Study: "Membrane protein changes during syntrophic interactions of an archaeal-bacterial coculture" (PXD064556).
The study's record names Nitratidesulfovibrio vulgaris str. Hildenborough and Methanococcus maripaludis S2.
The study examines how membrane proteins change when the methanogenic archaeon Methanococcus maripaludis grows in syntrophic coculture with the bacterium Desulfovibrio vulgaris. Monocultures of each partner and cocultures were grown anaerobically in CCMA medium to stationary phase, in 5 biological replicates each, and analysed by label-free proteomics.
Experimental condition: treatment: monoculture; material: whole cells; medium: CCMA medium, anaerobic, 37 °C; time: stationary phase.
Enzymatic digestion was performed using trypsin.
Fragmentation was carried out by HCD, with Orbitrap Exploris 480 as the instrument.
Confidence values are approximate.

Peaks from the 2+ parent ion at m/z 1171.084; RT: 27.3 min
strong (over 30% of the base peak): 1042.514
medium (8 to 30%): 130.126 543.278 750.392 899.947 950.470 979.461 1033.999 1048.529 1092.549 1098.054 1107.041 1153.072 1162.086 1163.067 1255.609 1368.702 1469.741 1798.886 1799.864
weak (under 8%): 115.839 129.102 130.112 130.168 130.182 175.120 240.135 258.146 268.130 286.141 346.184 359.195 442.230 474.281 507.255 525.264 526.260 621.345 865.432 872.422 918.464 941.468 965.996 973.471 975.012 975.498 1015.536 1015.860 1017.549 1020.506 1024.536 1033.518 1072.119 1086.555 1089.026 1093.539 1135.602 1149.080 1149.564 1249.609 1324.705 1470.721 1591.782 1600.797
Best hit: KEPSTPTMTIYLNDEFKGNR
Posterior probability: 99%
Modifications: none | Chemical formula: C102H161N27O34S | Monoisotopic mass: 2340.1420 Da | Explained intensity: 69% | Cleavages seen: 16 of 19 | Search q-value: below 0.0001 | Protein: DNA-directed RNA polymerase subunit Rpo1C (rpo1C, Q6LXI7) | Neutral mass: 2340.153 Da | Order not shown by the fragments: P3-S4, P6-T7, G18-N19
Assignments:
1042.514 y18^2
1162.086 parent-H2O^2
1798.886 y15
1255.609 y10
543.278 b5
899.947 y15^2
1469.741 y12
750.392 y6
1092.549 y9
1368.702 y11
979.461 y8
950.470 y16^2
1033.999 y18-NH3^2
1107.041 y19^2
268.130 PST-H2O internal
346.184 y3
240.135 b2-H2O
1033.518 y18-H2O^2
941.468 y16-H2O^2
1086.555 b10
286.141 PST internal
621.345 y5
872.422 b8
525.264 b5-H2O
1591.782 b14
526.260 b5-NH3
1600.797 y13
474.281 y4
175.120 y1
258.146 b2
973.471 b9
442.230 b4
865.432 y7
1249.609 b11